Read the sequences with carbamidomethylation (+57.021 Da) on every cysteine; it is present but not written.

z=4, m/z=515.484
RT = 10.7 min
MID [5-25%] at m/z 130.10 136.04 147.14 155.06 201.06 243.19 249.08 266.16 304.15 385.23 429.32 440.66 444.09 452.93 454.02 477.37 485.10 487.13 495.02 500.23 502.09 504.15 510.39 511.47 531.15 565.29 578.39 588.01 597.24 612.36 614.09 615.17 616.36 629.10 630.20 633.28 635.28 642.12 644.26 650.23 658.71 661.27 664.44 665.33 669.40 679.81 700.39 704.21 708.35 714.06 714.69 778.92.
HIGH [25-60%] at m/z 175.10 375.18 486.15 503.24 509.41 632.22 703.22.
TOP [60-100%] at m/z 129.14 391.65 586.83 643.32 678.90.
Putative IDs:
#1 HQHMHDRDDLAAEQAER - 99%
Mods: none
Elemental formula: C82H127N31O30S
Calculated monoisotopic mass: 2057.9086 Da
Cleavages seen: 10 of 16
Protein's organism: Drosophila melanogaster
Peaks accounted for:
175.10	y1
304.15	y2
375.18	y3
503.24	y4
632.22	y5
703.22	y6
509.41	y13 3+
266.16	b2
586.83	b9 2+
391.65	b9 3+
643.32	b10 2+
678.90	b11 2+
778.92	b13 2+
249.08	b2-NH3
504.15	y4 M+1
633.28	y5 M+1
704.21	y6 M+1

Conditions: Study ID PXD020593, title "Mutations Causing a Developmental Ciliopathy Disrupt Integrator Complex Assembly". The study's record names Drosophila melanogaster and Homo sapiens. Sample details: strain: S2. Digestion enzyme: trypsin. Tandem mass spectra were obtained on Orbitrap Fusion. Expect fragment mass errors of up to 0.5 m/z.